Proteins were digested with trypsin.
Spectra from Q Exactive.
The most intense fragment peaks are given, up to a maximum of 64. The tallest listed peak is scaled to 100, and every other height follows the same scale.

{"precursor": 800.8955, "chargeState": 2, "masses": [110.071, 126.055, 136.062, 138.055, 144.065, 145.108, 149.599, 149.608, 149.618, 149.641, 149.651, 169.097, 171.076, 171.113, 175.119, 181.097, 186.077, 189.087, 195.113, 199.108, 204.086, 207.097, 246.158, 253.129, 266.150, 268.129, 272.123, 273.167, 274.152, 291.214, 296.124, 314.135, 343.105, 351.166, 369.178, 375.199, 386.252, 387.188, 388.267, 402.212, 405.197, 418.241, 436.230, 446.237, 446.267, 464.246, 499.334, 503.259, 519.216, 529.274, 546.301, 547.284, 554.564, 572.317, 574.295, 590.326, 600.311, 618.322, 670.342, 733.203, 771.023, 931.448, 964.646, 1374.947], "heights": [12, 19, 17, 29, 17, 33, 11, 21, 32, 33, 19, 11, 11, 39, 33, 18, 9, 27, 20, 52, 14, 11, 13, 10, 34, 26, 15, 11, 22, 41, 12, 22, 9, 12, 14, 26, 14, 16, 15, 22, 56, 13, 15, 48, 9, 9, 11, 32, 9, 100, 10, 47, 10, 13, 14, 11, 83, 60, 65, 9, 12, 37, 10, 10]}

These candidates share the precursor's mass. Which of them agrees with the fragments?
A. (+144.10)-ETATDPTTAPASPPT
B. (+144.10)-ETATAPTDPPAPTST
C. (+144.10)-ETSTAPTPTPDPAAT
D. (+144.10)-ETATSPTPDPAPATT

B. b and y ions matched: 4 for A, 9 for B, 2 for C and 4 for D.

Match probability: 0.99
Fragment ions:
- y2, 207.097
- y4, 405.197
- y7, 670.342
- b1, 274.152
- b2, 375.199
- b3, 446.237
- b4, 547.284
- b5, 618.322
- b8, 931.448
- y2-H2O, 189.087
- y4-H2O, 387.188
- b4-H2O, 529.274
- b5-H2O, 600.311
- a1, 246.158
- a3, 418.241
- a5, 590.326
- AP internal, 169.097
- PT-CO internal, 171.113
- PT-H2O internal, 181.097
- PP internal, 195.113
- PT internal, 199.108
- PPA internal, 266.150
- PTD-H2O internal, 296.124
- PTD internal, 314.135
- tag ion, 145.108